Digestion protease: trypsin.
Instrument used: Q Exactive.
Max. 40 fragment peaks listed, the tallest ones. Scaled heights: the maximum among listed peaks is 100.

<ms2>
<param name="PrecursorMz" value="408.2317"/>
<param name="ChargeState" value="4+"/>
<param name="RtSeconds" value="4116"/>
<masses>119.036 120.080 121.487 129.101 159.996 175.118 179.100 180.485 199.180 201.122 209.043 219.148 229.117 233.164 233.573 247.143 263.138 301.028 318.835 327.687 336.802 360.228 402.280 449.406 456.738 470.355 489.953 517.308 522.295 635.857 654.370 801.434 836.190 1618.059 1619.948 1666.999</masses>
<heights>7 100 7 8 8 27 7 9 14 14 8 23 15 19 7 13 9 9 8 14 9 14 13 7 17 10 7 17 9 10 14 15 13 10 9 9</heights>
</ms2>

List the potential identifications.
VFLLDLQFHDVKR (0.99)

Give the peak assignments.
{"y1": 175.118, "y3": 402.280, "y4": 517.308, "y5": 654.370, "y5^2": 327.687, "y6": 801.434, "y10^2": 635.857, "b2": 247.143, "b3": 360.228, "y7-NH3^2": 456.738, "a2": 219.148, "internal LD-CO": 201.122, "internal LD": 229.117, "imm. F": 120.080}

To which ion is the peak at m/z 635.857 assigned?
The peak at m/z 635.857 is the ion y10^2, which here means the last 10 residues (LDLQFHDVKR), charge 2+.